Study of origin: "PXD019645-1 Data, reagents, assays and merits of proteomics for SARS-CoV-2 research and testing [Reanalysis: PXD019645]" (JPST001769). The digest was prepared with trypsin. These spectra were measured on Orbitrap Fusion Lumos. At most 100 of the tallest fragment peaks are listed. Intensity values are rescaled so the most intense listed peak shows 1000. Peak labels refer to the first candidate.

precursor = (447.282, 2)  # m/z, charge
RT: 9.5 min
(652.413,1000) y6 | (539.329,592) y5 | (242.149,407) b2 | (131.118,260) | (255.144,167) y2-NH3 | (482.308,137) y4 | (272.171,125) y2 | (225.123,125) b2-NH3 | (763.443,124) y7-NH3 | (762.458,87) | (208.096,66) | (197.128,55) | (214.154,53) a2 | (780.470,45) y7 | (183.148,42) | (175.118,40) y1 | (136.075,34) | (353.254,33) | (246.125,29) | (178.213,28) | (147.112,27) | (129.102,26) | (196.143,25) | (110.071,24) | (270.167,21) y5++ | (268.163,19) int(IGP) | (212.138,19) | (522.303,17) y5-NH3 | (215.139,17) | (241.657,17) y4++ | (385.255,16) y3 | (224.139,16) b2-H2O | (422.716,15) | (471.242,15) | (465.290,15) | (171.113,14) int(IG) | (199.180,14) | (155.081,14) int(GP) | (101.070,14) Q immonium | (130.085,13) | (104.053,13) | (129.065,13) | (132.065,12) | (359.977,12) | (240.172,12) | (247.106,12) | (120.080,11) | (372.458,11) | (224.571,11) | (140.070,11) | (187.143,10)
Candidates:
  LQIGPIPR: 0.99
Modified residues: none; Explained intensity: 75%; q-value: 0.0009; Neutral mass: 892.549 Da; Order not shown by the fragments: none